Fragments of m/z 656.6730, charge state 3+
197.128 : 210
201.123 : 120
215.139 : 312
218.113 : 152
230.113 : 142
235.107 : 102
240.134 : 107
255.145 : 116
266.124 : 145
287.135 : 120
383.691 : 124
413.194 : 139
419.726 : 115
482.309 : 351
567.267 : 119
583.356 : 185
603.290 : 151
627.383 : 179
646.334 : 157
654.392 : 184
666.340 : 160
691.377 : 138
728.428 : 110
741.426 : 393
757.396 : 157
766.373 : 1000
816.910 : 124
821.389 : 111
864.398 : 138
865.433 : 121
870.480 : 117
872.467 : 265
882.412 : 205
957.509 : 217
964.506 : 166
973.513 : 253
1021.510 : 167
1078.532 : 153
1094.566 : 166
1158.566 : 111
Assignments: y7 = 741.43, y4 = 482.31, y8 = 872.47, y9 = 973.51, b8 = 882.41, y5 = 583.36, y6 = 654.39, b6 = 666.34, b10-H2O = 1078.53, b2 = 266.12, b3 = 413.19, b8-H2O = 864.40, b5 = 567.27, y2-NH3 = 255.15
Call: HQFPGVDTLTMSATPIPR
Confidence in the match: firm, 99%
Other possibilities: none in contention
Calculated mass: 1966.9935 Da | Error: +1.9 ppm | Bond coverage: 11 of 17 | Protein match: Transcription-repair-coupling factor (mfd, Q8KEN4) | Protein positions: 691-708 | Protein's organism: Chlorobaculum tepidum | Order not fixed by the main ion series: H1-Q2, P4-G5, D7-T8, P15-R18

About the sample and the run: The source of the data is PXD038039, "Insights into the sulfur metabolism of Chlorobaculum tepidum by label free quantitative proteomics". Sample from Chlorobaculum tepidum TLS. Experimental condition: material: whole cell lysate; time: 20 hours post incubation. The digest was prepared with trypsin. Peptide fragmentation: HCD.